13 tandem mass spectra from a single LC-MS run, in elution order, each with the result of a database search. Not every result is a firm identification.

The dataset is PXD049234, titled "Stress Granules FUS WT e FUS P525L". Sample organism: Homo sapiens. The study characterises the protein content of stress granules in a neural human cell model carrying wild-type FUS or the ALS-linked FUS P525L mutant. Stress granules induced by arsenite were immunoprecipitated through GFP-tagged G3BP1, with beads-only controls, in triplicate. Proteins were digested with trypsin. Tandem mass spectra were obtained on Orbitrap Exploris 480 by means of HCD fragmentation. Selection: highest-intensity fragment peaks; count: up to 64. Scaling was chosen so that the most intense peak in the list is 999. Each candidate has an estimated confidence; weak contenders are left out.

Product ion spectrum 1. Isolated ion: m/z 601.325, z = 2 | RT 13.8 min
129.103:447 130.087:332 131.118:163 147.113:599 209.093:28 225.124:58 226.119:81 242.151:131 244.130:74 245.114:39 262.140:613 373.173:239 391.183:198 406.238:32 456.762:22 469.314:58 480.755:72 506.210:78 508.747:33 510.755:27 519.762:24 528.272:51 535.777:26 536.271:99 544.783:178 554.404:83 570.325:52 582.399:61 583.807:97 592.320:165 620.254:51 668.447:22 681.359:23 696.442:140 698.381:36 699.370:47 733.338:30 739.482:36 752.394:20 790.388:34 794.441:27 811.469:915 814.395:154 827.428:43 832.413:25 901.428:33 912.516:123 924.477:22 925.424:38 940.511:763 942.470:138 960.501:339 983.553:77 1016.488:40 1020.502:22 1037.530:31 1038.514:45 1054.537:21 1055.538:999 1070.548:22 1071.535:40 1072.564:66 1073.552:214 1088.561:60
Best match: LQGK(+42.05)INDEDK [strong, 90%]
Ion assignments:
ion	m/z
y1+	147.113
y2+	262.140
y3+	391.183
y4+	506.210
y5+	620.254
y6+	733.338
y8+	960.501
y8++	480.755
y9+	1088.561
y9++	544.783
b2+	242.151
b4+	469.314
b5+	582.399
b6+	696.442
b7+	811.469
b7++	406.238
b8+	940.511
b9+	1055.538
b9++	528.272
y1-H2O+	129.103
y1-NH3+	130.087
y2-H2O+	244.130
y2-NH3+	245.114
y3-H2O+	373.173
y9-H2O+	1070.548
y9-NH3+	1071.535
y9-H2O++	535.777
y9-NH3++	536.271
b2-NH3+	225.124
b7-NH3+	794.441
b9-H2O+	1037.530
b9-NH3+	1038.514
b9-NH3++	519.762
a5+	554.404
a6+	668.447
a8+	912.516
parent-H2O++	592.320

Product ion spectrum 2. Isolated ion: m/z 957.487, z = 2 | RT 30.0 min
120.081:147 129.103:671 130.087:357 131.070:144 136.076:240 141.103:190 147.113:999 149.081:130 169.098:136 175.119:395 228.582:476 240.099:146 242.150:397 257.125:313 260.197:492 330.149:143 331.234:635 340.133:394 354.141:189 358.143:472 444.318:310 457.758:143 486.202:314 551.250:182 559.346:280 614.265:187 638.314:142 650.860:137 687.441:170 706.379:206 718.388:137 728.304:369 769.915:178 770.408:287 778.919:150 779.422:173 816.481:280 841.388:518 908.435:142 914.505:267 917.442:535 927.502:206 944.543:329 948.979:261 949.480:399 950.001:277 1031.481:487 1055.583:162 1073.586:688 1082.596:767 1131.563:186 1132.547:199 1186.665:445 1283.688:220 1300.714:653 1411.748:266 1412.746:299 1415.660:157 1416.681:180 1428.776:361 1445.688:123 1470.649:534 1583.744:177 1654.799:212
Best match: no confident match

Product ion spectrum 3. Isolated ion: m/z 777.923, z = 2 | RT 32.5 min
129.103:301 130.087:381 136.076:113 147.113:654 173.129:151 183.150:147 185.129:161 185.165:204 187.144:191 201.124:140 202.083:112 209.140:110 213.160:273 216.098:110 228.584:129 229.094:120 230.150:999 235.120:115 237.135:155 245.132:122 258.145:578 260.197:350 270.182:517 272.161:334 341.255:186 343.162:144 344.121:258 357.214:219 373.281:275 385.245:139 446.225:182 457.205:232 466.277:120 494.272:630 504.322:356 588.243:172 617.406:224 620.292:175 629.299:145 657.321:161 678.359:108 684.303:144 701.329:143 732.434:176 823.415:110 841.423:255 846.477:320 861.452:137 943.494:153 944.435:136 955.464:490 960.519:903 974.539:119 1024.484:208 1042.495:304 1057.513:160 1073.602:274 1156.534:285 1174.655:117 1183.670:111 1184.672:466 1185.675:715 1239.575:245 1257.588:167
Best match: SIALLLTDAPNPN(+0.98)SK [moderate, 70%]; else other [very weak, 30%]
Ion assignments:
ion	m/z
y1+	147.113
y4+	446.225
y6+	657.321
y9+	944.435
y10+	1057.513
b2+	201.124
b3+	272.161
b4+	385.245
y1-H2O+	129.103
y1-NH3+	130.087
a2+	173.129

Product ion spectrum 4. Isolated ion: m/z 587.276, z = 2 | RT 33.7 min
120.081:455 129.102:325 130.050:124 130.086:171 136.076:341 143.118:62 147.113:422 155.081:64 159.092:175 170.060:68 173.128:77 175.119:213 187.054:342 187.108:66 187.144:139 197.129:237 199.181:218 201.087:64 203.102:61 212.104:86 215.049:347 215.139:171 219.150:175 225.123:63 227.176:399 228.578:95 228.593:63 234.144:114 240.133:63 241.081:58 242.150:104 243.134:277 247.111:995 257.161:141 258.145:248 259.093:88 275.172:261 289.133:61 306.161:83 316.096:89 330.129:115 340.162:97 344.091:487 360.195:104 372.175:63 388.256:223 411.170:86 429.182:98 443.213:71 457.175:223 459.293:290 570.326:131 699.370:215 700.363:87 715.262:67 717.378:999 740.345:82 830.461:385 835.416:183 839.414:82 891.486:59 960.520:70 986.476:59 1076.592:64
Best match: C(+39.99)AELEEALQK [moderate, 75%]; else other [very weak, 25%]
Ion assignments:
ion	m/z
y1+	147.113
y2+	275.172
y3+	388.256
y4+	459.293
y6+	717.378
y7+	830.461
b2+	215.049
b3+	344.091
b4+	457.175
b6+	715.262
y1-H2O+	129.102
y1-NH3+	130.086
y2-H2O+	257.161
y2-NH3+	258.145
y5-H2O+	570.326
y6-H2O+	699.370
a2+	187.054
a3+	316.096
a4+	429.182
internal-AE	201.087
internal-EL-CO	215.139
internal-EL-H2O	225.123
internal-EE-H2O	241.081
internal-LQ	242.150
internal-EL	243.134
internal-EE	259.093
internal-EEA	330.129
internal-ELE	372.175
internal-AELE	443.213

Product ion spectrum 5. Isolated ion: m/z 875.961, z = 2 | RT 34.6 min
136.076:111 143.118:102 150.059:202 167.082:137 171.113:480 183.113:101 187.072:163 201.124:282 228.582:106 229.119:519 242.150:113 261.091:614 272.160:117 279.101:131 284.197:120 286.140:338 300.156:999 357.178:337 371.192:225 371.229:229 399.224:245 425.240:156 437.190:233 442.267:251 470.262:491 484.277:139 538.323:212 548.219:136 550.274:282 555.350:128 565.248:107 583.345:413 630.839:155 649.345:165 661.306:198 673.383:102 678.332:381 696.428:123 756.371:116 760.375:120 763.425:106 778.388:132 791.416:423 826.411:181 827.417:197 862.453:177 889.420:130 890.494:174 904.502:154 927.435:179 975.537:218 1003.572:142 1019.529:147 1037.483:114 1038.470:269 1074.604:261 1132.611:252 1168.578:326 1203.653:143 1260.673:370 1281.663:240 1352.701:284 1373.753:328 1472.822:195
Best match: LGEVALLQGNHQIVEM [very strong, 99%]
Ion assignments:
ion	m/z
y1+	150.059
y2+	279.101
y6+	756.371
y8+	927.435
y10+	1168.578
y11+	1281.663
y12+	1352.701
b2+	171.113
b3+	300.156
b4+	399.224
b5+	470.262
b6+	583.345
b7+	696.428
b11+	1132.611
b12+	1260.673
b12++	630.839
b13+	1373.753
b14+	1472.822
y2-H2O+	261.091
y9-H2O+	1037.483
y9-NH3+	1038.470
a2+	143.118
a3+	272.160
a4+	371.229
a5+	442.267
a6+	555.350
internal-GE	187.072
internal-EV-CO	201.124
internal-EV	229.119
internal-LQ	242.150
internal-VAL	284.197
internal-GEV	286.140
internal-GEVA	357.178
internal-QGNH	437.190

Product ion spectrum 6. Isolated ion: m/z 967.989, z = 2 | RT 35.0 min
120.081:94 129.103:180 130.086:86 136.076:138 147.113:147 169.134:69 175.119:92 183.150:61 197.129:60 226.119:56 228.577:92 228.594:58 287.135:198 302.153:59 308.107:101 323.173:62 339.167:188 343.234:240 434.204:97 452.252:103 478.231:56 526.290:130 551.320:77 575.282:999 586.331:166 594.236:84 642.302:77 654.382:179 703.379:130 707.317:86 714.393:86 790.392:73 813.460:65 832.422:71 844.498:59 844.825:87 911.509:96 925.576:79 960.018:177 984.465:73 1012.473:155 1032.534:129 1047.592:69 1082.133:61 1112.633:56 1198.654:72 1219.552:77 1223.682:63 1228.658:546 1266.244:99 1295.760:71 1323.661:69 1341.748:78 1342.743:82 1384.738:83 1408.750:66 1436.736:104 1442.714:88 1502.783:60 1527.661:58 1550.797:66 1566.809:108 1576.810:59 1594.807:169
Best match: TGQFC(+57.02)LPVSLEKPPQAY [very strong, 99%]
Ion assignments:
ion	m/z
y4+	478.231
y5+	575.282
y6+	703.379
y7+	832.422
y9+	1032.534
y11+	1228.658
y12+	1341.748
b3+	287.135
b4+	434.204
b5+	594.236
b6+	707.317
internal-PPQ	323.173
internal-EKPP	452.252
internal-PVSLE	526.290
internal-PVSLEK	654.382
imm F	120.081
imm Y	136.076
y12+ isotope	1342.743

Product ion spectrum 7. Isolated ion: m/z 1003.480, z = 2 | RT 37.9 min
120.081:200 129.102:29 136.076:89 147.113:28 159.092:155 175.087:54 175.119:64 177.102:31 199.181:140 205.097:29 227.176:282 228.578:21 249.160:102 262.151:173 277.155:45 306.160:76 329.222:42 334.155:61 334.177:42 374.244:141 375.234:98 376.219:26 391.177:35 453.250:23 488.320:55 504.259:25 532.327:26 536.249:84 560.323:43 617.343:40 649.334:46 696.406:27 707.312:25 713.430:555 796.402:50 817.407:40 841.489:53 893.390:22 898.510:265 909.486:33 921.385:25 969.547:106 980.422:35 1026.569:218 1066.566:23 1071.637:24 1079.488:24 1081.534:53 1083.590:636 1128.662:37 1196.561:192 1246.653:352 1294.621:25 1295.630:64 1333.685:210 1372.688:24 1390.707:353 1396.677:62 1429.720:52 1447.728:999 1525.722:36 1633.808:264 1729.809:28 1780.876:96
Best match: YIGFETVN(+0.98)GDIFIC(+57.02)TQK [very strong, 99%]
Ion assignments:
ion	m/z
y1+	147.113
y3+	376.219
y4+	536.249
y5+	649.334
y6+	796.402
y7+	909.486
y9+	1081.534
y10+	1196.561
y11+	1295.630
y12+	1396.677
y13+	1525.722
y15+	1729.809
b2+	277.155
b3+	334.177
y1-H2O+	129.102
a2+	249.160
imm F	120.081
imm Y	136.076

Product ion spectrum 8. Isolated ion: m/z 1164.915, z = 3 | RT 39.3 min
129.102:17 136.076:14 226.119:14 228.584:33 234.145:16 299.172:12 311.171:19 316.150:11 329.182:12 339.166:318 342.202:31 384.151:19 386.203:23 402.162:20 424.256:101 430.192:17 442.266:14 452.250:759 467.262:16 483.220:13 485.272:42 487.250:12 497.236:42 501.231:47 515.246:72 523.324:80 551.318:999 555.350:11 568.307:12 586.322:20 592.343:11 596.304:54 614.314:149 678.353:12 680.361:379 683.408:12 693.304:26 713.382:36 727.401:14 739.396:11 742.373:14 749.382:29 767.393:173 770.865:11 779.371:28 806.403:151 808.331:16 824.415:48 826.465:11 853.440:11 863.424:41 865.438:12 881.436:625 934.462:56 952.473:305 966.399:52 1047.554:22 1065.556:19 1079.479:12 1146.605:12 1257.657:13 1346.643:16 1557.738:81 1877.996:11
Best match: VTQILGAMESQVGGGPAGPALPNGPLLGTN(+0.98)GATDDSK selected as M+1 [strong, 90%]
Ion assignments:
ion	m/z
y2+	234.145
y7+	693.304
y8+	808.331
y10+	966.399
y11+	1079.479
y14+	1346.643
y16+	1557.738
y16++	779.371
b3+	329.182
b4+	442.266
b5+	555.350
b7+	683.408
b12+	1257.657
y1-H2O+	129.102
y16-NH3++	770.865
b3-H2O+	311.171
b4-H2O+	424.256

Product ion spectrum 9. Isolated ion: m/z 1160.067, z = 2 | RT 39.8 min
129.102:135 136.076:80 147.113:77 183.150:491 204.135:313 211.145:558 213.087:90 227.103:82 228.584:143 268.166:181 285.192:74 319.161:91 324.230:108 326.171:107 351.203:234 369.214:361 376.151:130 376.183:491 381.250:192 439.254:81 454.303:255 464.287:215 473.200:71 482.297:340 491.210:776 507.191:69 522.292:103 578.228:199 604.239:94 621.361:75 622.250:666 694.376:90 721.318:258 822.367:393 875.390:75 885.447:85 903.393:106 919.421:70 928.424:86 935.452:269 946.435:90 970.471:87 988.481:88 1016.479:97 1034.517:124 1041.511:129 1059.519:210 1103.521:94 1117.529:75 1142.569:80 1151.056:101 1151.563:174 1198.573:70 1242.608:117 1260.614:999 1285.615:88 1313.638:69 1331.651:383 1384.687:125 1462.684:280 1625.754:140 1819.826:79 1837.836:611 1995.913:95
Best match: LPIGTPDYMAPEVLTVMN(+0.98)GDGK [very strong, 99%]
Ion assignments:
ion	m/z
y1+	147.113
y2+	204.135
y3+	319.161
y4+	376.183
y5+	491.210
y6+	622.250
y7+	721.318
y8+	822.367
y9+	935.452
y10+	1034.517
y12+	1260.614
y13+	1331.651
y14+	1462.684
y15+	1625.754
y17+	1837.836
y17++	919.421
y19+	1995.913
y21++	1103.521
b2+	211.145
b3+	324.230
b4+	381.250
b5+	482.297
b7+	694.376
b9+	988.481
b10+	1059.519
b12+	1285.615
b13+	1384.687
y1-H2O+	129.102
y5-H2O+	473.200
y6-H2O+	604.239
y12-H2O+	1242.608
y13-H2O+	1313.638
y17-H2O+	1819.826
b5-H2O+	464.287
b9-H2O+	970.471
b10-H2O+	1041.511
a2+	183.150
a5+	454.303
parent-H2O++	1151.056
parent-NH3++	1151.563
internal-PD	213.087
internal-PE	227.103
internal-PIG	268.166
internal-PEV	326.171
internal-PIGT	369.214
internal-PDY	376.151
internal-PEVL	439.254
internal-PDYM	507.191
internal-PDYMA	578.228
imm Y	136.076

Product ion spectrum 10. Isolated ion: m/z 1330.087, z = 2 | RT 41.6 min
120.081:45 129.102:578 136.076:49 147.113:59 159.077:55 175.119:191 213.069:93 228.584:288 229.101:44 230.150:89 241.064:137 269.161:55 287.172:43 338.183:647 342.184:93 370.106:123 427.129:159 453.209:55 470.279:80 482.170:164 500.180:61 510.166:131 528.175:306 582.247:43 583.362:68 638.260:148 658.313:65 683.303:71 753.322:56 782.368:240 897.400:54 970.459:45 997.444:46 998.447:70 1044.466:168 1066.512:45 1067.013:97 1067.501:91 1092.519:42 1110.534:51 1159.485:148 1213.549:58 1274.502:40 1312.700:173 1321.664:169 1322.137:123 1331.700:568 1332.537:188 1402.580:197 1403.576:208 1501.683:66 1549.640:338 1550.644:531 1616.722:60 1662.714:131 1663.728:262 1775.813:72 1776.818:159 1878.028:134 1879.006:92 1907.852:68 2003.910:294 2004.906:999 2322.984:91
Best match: C(+39.99)PEGTKPMLIFAGDDFDVTEDYR [moderate, 75%]; else other [very weak, 25%]
Ion assignments:
ion	m/z
y1+	175.119
y2+	338.183
y3+	453.209
y4+	582.247
y5+	683.303
y6+	782.368
y7+	897.400
y8+	1044.466
y9+	1159.485
y10+	1274.502
y12+	1402.580
y13+	1549.640
y14+	1662.714
y15+	1775.813
y17+	2003.910
y18++	1066.512
b2+	241.064
b3+	370.106
b4+	427.129
b5+	528.175
b7+	753.322
b9+	997.444
b10+	1110.534
b5-H2O+	510.166
b6-H2O+	638.260
b10-H2O+	1092.519
a2+	213.069
a5+	500.180
internal-GT	159.077
internal-PM	229.101
internal-TK	230.150
internal-GTK-H2O	269.161
internal-GTK	287.172
internal-PML	342.184
internal-KPML	470.279
imm F	120.081
imm Y	136.076
y18++ isotope	1067.013
y12+ isotope	1403.576
y13+ isotope	1550.644

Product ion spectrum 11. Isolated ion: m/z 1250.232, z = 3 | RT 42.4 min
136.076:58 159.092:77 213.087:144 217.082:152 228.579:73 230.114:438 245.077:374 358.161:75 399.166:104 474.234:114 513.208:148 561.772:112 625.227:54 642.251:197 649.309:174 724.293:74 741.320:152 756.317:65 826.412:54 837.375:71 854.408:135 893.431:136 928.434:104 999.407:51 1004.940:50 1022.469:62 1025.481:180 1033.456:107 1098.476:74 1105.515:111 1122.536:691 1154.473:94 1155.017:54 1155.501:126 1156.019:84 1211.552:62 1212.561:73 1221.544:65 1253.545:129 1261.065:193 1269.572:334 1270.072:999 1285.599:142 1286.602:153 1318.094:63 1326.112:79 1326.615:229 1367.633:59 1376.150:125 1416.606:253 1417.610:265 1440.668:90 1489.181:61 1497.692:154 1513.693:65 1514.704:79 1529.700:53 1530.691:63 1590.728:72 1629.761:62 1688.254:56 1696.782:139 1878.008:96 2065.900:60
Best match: DELPDWNEVLPPWDREEDEVYPPGPYHPFPN [strong, 90%]
Ion assignments:
ion	m/z
y2+	230.114
y4+	474.234
y8+	928.434
y9+	1025.481
y10+	1122.536
y10++	561.772
y11+	1285.599
y21++	1269.572
y22++	1326.112
b2+	245.077
b3+	358.161
b6+	756.317
b8+	999.407
b9+	1098.476
b10+	1211.552
y2-NH3+	213.087
y10-NH3+	1105.515
y12-NH3+	1367.633
y21-NH3++	1261.065
a2+	217.082
internal-PDW	399.166
internal-PDWN	513.208
internal-PDWNE	642.251
internal-PPGPYH	649.309
internal-PDWNEV	741.320
imm Y	136.076
imm W	159.092
b10+ isotope	1212.561
y11+ isotope	1286.602
y22++ isotope	1326.615

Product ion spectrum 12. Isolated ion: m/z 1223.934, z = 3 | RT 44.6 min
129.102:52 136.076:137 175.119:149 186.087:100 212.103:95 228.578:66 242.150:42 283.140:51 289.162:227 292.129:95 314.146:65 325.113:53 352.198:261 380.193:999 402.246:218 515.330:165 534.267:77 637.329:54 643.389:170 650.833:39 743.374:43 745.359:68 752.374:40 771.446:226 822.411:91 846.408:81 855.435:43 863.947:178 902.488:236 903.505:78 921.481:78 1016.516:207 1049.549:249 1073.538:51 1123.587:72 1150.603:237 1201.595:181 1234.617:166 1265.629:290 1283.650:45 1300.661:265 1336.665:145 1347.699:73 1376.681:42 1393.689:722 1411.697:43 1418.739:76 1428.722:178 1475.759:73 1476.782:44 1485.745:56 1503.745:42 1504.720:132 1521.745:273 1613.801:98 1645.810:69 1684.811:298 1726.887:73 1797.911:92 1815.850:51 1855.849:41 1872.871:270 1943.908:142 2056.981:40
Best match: PGGPAPGPNTGLGQVQGQLAGMYQGADTFMQQLLNR [very strong, 99%]
Ion assignments:
ion	m/z
y1+	175.119
y2+	289.162
y3+	402.246
y4+	515.330
y5+	643.389
y6+	771.446
y7+	902.488
y8+	1049.549
y9+	1150.603
y10+	1265.629
y11+	1336.665
y12+	1393.689
y13+	1521.745
y14+	1684.811
y15+	1815.850
y16+	1872.871
y17+	1943.908
y18+	2056.981
y31++	1645.810
b3+	212.103
b5+	380.193
b7+	534.267
b9+	745.359
b10+	846.408
b12+	1016.516
b13+	1073.538
b14+	1201.595
b15+	1300.661
b16+	1428.722
b17+	1485.745
b18+	1613.801
b19+	1726.887
b20+	1797.911
y13-H2O+	1503.745
y13-NH3+	1504.720
y13-H2O++	752.374
y16-NH3+	1855.849
b16-NH3+	1411.697
a5+	352.198
internal-GQ	186.087
internal-QL	242.150
internal-GGPA	283.140
internal-YQ	292.129
internal-QGQ	314.146
imm Y	136.076

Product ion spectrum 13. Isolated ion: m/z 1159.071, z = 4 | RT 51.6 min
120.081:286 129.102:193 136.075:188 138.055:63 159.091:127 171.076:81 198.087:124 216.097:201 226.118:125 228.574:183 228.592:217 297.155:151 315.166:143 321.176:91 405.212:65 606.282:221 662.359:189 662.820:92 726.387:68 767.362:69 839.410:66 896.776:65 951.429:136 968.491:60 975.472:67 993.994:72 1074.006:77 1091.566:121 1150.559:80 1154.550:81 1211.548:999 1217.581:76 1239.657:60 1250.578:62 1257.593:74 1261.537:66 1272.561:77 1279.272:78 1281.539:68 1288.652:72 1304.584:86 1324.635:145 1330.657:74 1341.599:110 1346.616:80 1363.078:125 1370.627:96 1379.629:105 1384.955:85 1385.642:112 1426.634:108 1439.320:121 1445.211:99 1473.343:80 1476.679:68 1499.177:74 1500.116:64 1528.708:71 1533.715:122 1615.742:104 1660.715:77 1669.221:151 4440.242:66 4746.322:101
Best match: WNELKDEDKDLFPLLEC(+57.02)LSSVATALQSGFLPYC(+57.02)EPVYQR selected as M+2 [weak, 55%]; else other [weak, 45%]
Ion assignments:
ion	m/z
y5+	662.359
y7+	951.429
y9+	1211.548
y9++	606.282
y10+	1324.635
y10++	662.820
y12+	1528.708
y13+	1615.742
b12+	1533.715
b12++	767.362
y24-NH3++	1379.629
b21-H2O++	1257.593
internal-SGFL	405.212
internal-PLLEC(+57.02)L	726.387
imm F	120.081
imm Y	136.075
imm W	159.091